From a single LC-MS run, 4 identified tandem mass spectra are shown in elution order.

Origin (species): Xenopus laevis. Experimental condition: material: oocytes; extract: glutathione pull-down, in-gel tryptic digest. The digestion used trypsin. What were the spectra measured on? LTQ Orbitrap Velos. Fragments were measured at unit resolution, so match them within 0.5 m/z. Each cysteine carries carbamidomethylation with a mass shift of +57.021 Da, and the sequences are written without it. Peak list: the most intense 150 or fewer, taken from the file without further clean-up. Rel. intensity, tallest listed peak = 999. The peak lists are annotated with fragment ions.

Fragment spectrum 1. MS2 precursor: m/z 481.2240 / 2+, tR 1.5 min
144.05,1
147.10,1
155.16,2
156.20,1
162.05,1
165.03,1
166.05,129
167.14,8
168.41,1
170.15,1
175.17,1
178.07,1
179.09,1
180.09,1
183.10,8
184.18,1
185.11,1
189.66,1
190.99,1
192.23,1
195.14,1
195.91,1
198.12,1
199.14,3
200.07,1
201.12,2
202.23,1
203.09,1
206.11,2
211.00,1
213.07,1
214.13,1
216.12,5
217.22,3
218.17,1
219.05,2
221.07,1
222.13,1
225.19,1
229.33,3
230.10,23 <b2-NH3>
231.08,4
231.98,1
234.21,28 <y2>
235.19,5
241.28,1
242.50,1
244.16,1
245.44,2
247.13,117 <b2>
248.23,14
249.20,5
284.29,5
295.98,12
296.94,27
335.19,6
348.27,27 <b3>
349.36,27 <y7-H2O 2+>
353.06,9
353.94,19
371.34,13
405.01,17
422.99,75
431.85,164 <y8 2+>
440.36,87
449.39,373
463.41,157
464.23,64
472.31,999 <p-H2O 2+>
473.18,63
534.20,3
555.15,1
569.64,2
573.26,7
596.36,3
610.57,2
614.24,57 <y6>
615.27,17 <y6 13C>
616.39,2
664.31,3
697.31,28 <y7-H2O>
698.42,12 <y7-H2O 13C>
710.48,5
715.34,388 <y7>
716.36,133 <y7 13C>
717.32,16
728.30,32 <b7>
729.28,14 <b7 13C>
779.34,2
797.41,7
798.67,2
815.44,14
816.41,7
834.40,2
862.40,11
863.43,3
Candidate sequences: {"VM[Oxidation]TEGGHSK": "99%"}
Precursor error: -0.0 ppm | Matched intensity: 62%

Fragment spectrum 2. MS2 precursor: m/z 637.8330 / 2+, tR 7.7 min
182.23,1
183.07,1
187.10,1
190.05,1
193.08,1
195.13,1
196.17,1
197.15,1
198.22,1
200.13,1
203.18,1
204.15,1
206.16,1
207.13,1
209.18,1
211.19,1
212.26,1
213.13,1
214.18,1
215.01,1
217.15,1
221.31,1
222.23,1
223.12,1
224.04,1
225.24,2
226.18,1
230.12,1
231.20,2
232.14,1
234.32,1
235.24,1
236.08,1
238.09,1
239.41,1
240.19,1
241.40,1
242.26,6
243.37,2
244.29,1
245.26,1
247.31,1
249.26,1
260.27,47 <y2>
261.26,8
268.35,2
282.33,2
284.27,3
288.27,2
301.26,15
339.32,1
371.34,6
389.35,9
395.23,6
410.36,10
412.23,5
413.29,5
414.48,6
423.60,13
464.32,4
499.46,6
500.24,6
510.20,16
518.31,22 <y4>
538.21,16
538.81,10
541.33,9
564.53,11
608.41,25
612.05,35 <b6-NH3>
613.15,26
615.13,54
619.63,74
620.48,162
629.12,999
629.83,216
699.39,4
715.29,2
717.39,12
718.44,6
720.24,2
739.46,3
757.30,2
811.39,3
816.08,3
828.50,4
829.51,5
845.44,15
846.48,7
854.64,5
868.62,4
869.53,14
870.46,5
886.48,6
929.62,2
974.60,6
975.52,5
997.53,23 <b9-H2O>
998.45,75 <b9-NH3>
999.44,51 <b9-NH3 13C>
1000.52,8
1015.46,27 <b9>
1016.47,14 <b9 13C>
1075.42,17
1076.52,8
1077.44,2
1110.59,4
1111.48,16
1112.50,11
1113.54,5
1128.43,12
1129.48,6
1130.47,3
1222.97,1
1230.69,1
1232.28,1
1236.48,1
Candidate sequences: {"QATEQAKEEIK": "99%"}
Precursor error: +0.0 ppm | Matched intensity: 13%

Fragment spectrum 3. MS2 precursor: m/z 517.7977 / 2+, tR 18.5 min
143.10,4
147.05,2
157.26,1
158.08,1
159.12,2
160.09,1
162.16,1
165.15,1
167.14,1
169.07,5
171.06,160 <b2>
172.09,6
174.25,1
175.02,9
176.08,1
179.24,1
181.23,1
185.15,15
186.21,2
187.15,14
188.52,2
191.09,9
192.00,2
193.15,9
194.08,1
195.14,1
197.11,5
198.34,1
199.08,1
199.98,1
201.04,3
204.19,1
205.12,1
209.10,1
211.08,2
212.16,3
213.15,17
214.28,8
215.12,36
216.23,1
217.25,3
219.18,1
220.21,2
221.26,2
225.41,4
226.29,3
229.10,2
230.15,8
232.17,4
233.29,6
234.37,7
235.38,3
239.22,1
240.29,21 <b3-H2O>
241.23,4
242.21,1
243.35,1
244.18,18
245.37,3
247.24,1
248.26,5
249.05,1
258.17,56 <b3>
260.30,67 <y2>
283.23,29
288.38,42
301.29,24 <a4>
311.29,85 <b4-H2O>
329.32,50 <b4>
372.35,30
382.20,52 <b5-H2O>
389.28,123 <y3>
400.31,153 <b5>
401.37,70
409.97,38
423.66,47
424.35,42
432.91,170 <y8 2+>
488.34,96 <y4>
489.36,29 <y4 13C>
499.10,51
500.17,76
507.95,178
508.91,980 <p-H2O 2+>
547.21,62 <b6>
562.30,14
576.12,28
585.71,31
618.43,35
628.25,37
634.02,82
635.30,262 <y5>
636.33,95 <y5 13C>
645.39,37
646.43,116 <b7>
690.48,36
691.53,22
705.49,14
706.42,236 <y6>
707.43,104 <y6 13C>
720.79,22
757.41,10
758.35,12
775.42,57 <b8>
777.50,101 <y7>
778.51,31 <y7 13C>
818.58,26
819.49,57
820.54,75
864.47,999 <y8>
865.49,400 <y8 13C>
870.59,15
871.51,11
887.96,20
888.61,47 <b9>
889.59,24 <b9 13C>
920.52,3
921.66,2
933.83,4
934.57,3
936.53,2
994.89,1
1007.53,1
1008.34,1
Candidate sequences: {"AVSAAFVEIK": "99%"}
Precursor error: +0.0 ppm | Matched intensity: 76%

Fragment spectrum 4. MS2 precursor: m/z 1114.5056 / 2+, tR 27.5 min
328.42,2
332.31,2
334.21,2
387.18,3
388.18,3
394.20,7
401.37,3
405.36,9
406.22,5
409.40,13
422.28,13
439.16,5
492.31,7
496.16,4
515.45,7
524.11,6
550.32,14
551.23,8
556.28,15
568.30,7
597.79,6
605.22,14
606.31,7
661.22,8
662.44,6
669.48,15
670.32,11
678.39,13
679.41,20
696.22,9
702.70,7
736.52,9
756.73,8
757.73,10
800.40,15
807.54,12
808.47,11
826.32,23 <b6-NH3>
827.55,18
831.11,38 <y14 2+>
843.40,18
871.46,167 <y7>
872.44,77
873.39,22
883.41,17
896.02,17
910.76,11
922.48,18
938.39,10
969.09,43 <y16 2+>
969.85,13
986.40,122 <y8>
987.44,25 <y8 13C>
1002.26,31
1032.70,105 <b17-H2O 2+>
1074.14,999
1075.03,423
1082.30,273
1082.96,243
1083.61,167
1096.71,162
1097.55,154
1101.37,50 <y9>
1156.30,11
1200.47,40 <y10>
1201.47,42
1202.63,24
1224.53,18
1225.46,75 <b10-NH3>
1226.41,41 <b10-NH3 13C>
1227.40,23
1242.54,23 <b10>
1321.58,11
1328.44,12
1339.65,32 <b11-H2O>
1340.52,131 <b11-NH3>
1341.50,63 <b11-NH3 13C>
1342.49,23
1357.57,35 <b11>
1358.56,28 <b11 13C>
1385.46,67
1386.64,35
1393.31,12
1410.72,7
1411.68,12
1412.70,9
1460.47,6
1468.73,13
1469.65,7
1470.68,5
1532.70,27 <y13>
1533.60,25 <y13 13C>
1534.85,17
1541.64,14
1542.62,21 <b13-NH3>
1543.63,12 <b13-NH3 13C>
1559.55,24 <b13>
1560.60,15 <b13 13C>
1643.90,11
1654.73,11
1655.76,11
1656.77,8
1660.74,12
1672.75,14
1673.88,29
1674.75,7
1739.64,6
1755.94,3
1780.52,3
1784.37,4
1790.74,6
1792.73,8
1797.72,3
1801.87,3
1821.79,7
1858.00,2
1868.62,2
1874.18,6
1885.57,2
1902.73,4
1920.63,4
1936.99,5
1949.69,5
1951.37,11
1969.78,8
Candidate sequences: {"QYFEQFGKVDDAMLM[Oxidation]FDK": "99%"}
Precursor error: +0.0 ppm | Matched intensity: 25%